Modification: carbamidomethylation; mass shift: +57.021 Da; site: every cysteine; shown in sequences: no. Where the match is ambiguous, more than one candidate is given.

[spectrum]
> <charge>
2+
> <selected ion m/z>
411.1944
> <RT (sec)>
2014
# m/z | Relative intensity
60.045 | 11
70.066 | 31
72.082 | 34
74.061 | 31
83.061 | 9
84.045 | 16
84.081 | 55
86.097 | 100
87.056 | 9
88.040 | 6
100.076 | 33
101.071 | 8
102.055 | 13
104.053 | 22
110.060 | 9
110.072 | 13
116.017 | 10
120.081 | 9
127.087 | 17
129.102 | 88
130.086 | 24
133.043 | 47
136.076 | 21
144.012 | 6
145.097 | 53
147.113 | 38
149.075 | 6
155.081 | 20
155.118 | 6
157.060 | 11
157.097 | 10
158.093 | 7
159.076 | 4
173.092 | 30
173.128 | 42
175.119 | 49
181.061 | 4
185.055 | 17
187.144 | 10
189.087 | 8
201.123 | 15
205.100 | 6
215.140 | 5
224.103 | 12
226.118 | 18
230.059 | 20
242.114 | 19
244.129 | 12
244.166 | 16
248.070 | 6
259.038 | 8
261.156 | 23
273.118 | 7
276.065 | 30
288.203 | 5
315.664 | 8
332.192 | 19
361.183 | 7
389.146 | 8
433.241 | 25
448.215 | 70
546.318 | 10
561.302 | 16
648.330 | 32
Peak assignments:
mz,ion
86.097,imm(L/I)
129.102,y1-H2O
84.081,imm(K-NH3)
133.043,a1
147.113,y1
74.061,imm(T)
276.065,b2
433.241,y4
130.086,y1-NH3
261.156,y2
332.192,y3
244.129,y2-NH3
546.318,y5
87.056,imm(N)
389.146,b3
248.070,a2
88.040,imm(D)
Candidates: {"CDLTANK": "high"}
Molecular formula: C32H56N10O13S
Precursor mass error: -0.8 ppm
Backbone bonds with an ion: 5 of 6

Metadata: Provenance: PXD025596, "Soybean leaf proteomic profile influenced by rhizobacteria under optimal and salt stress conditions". Sample origin: Glycine max. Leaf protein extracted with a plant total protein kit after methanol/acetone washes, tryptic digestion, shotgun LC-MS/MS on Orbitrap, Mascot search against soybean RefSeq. Sample details: material: leaf; setting: growth chamber, vermiculite; time: 28 days after planting. The digestion used trypsin. Measurements were performed with Q Exactive HF as the instrument.